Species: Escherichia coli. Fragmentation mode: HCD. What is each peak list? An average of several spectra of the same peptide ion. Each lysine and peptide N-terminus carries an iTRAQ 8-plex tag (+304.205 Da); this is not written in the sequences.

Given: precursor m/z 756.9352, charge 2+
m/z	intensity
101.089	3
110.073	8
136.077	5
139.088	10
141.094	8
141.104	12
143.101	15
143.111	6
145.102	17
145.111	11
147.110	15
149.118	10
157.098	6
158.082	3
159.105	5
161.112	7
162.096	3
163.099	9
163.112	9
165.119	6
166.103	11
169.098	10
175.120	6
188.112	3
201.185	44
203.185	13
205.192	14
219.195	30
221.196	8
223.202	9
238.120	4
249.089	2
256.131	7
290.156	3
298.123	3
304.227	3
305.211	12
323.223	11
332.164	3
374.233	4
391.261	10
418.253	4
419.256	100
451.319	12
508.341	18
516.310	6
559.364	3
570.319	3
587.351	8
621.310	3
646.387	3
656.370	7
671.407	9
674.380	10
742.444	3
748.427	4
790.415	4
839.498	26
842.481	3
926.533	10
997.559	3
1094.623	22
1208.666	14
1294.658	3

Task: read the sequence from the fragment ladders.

The 2+ precursor at m/z 756.9352 corresponds to a neutral mass of 1511.856 Da.

y series, reading in from the C-terminus, initial value water plus a proton (19.018):
y1 451.319: +432.301 = K(+304.21)
y2 508.341: +57.022 = G
y3 671.407: +163.066 = Y
y4 742.444: +71.037 = A
y5 839.498: +97.054 = P
y6 926.533: +87.035 = S
y7 997.559: +71.026 = A
y8 1094.623: +97.064 = P
Step from the final y ion to the whole peptide (MH+): 418.24 = N with the terminal +304.21

b ladder from the N-terminus, baseline proton = 1.007:
b1 419.256: +418.249 = N with the terminal +304.21
b2 516.310: +97.054 = P
b3 587.351: +71.041 = A
b4 674.380: +87.029 = S
b6 842.481: +168.101 = possibly A + P
Subtract the last b ion from the whole peptide (MH+, less water): 652.37 = an unresolved gap

Calculated mass 1511.856 Da; matched peptide NPASPAYGK.

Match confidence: 0.99
Assigned peaks:
- y1, 451.319
- y2, 508.341
- y3, 671.407
- y4, 742.444
- y5, 839.498
- y6, 926.533
- y7, 997.559
- y8, 1094.623
- b1, 419.256
- b2, 516.310
- b3, 587.351
- b4, 674.380
- b6, 842.481
- b3-NH3, 570.319
- b4-H2O, 656.370
- a1, 391.261
- a3, 559.364
- a4, 646.387
- precursor-NH3²⁺, 748.427
- internal PAS-H2O, 238.120
- internal PAS, 256.131
- internal PAY, 332.164
- imm. Y, 136.077
- tag ion, 305.211